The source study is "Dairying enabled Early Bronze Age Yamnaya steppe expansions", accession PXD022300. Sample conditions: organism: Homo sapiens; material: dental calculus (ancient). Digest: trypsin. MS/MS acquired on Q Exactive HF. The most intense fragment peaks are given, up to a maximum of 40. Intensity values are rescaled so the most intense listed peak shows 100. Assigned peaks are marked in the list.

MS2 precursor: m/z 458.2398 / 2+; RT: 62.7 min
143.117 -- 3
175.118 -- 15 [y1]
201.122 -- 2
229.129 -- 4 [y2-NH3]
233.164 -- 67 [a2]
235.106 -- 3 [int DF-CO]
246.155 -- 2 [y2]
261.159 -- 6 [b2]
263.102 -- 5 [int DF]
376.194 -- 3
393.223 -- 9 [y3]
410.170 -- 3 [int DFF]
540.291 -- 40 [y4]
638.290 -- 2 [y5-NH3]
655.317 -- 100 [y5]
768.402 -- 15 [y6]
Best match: FIDFFAR
Confidence: firm, 99%
Modified residues: none; Formula: C46H62N10O10; Calculated mass: 914.4650 Da; Mass error: +0.0 ppm; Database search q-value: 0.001; Measured neutral mass: 914.465 Da; Residues the ladder does not order: none